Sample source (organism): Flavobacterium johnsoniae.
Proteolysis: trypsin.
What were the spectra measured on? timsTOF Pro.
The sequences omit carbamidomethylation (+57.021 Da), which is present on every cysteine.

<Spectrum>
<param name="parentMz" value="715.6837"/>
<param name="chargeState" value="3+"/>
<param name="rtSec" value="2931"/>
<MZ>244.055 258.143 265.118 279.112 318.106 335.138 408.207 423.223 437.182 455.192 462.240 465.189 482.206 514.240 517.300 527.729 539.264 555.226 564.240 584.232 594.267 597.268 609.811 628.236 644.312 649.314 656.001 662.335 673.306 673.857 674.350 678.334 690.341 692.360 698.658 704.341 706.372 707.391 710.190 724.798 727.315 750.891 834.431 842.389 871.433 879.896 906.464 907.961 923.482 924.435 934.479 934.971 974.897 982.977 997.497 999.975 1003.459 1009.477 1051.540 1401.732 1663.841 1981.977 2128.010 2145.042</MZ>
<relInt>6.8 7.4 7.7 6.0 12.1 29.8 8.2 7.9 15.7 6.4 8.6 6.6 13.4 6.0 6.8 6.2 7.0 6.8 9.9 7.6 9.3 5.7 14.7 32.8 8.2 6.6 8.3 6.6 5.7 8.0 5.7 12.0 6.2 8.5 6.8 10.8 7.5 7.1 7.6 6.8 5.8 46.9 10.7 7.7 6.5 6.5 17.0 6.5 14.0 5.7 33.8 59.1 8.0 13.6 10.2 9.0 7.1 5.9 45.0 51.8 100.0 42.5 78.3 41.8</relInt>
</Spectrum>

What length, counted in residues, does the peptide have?
19 amino acid residues.

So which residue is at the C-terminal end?
The residue is lysine (K).

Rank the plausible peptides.
YNGFYVGGHVGADKYELQK
Match probability: 99%

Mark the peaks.
* 517.30 = y4
* 923.48 = y7
* 462.24 = y7^2+
* 1051.54 = y9
* 1401.73 = y13
* 750.89 = y14^2+
* 1663.84 = y15
* 934.48 = y17^2+
* 1981.98 = y18
* 335.14 = b3
* 482.21 = b4
* 999.98 = b18^2+
* 258.14 = y2-NH3
* 906.46 = y7-NH3
* 692.36 = y13-H2O^2+
* 982.98 = y18-NH3^2+
* 318.11 = b3-NH3
* 628.24 = b5-NH3
* 727.32 = b6-NH3
* 2145.04 = precursor

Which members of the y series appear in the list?
y4, y7, y9, y13, y14, y15, y17 and y18.

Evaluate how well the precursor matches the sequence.
Theoretical m/z = 715.6848, thus error = -1.6 ppm.